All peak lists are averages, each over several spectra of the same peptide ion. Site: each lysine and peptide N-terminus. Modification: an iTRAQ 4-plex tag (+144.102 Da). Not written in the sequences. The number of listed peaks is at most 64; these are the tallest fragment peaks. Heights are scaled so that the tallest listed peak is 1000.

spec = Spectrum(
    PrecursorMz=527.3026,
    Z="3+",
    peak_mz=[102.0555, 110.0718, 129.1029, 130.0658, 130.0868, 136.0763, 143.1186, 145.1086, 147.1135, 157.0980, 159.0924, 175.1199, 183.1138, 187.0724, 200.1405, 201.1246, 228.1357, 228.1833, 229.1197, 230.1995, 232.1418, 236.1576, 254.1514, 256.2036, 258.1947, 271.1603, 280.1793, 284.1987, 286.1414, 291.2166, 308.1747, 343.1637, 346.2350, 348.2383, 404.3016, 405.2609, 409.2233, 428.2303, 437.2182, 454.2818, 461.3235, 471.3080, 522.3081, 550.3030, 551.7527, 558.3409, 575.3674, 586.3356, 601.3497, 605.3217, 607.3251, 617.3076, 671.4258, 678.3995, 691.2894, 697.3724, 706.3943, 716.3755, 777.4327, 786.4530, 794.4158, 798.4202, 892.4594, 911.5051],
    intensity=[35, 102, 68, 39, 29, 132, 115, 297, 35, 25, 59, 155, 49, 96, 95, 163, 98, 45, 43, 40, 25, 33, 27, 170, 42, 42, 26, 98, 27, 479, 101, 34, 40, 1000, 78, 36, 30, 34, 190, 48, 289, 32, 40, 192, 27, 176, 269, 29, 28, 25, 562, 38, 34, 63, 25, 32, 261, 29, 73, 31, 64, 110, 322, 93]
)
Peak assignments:
- 291.2166: y1 +K
- 348.2383: y2 +G
- 461.3235: y3 +L
- 575.3674: y4 +N
- 308.1747: b1 +Y
- 437.2182: b2 +E
- 550.3030: b3 +L
- 607.3251: b4 +G
- 706.3943: b5 +V
- 777.4327: b6 +A
- 892.4594: b7 +D
- 558.3409: y4-NH3
- 671.4258: y5-NH3
- 786.4530: y6-NH3
- 280.1793: a1
- 409.2233: a2
- 522.3081: a3
- 678.3995: a5
- 129.1029: int. GV-CO
- 157.0980: int. GV
- 187.0724: int. AD
- 200.1405: int. IN-CO
- 201.1246: int. DI-CO
- 228.1357: int. IN
- 229.1197: int. DI
- 286.1414: int. VAD
- 343.1637: int. DIN
- 102.0555: imm. E
- 136.0763: imm. Y
- 145.1086: cleaved tag
Peptide: YELGVADINLGK
Confidence in the match: 0.99
Modified residues: only the fixed ones | Molecular formula: C66[13C]6H118N16[15N]2O21 | Calculated monoisotopic mass: 1578.8861 Da | Matched intensity: 74%

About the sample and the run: This one is from Plasmodium falciparum. Fragmented by HCD.